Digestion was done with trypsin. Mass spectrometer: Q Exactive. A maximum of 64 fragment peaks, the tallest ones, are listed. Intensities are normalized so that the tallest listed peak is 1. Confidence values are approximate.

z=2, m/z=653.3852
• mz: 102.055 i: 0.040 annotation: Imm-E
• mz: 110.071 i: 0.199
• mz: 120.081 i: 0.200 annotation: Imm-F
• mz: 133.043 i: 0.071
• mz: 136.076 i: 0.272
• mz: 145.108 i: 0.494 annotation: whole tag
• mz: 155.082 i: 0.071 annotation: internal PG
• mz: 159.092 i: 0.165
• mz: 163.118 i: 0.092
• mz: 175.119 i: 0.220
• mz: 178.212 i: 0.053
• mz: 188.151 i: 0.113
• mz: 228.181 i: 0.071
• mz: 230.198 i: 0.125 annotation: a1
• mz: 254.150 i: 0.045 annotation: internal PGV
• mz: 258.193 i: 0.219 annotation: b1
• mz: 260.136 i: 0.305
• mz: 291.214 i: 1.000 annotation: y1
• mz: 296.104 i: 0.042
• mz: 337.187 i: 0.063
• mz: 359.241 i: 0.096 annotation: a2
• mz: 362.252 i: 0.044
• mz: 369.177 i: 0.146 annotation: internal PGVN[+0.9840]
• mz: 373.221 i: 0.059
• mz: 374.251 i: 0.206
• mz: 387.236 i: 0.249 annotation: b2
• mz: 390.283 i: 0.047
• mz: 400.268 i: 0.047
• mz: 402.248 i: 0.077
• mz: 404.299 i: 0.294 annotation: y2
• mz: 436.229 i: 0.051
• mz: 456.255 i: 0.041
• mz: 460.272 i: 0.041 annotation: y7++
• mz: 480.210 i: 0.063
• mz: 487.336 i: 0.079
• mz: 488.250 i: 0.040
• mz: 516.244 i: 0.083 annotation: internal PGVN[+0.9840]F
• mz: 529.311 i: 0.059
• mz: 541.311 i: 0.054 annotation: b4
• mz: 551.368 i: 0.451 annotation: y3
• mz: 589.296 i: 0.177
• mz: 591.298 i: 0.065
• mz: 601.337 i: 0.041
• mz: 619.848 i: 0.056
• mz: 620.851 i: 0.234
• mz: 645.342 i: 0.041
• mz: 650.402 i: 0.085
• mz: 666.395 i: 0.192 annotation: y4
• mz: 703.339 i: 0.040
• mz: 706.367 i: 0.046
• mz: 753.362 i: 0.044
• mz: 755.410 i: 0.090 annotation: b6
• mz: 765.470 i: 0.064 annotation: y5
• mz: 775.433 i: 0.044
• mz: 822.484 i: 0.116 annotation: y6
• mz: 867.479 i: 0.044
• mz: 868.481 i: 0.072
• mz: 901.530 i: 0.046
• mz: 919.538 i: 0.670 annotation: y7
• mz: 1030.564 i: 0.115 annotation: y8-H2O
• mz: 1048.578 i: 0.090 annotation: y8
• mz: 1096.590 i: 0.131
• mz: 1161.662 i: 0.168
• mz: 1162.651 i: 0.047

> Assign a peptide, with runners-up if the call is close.
[+144.1021]-IEPGVN[+0.9840]FLK[+144.1021]
Posterior probability: 0.99
Alternative assignments: none in contention

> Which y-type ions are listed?
y1, y2, y3, y4, y5, y6, y7 and y8.

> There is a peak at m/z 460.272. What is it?
For m/z 460.272, the assignment is y7++: the last 7 residues (PGVNFLK), charge 2+.

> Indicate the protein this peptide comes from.
Vesicular integral-membrane protein VIP36 (Lman2, Q9DBH5), residues 294 to 302.